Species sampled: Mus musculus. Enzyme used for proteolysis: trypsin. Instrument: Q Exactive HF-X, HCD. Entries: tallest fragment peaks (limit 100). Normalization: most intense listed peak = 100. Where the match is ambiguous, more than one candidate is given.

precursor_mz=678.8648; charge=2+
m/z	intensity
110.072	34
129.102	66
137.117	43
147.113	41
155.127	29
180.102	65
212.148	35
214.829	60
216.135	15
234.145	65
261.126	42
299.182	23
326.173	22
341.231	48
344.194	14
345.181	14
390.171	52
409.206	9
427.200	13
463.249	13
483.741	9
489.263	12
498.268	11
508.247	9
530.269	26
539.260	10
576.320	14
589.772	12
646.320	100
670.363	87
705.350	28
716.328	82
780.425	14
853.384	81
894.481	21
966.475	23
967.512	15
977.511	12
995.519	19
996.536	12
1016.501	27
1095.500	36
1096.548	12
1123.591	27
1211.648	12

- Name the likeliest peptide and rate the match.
  ALRPVDQNTQSK [confident]

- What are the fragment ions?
  129.102 = y_1-H2O+, 147.113 = y_1+, 216.135 = y_2-H2O+, 234.145 = y_2+, 341.231 = b_3+, 344.194 = y_3-H2O+, 345.181 = y_3-NH3+, 463.249 = y_4+, 489.263 = b_9-H2O++, 498.268 = b_9++, 670.363 = p-NH3++, 705.350 = y_6+, 780.425 = b_7+, 894.481 = b_8+, 977.511 = b_9-H2O+, 995.519 = b_9+, 1016.501 = y_9+, 1123.591 = b_10+

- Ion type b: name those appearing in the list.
  b3, b7, b8, b9 and b10.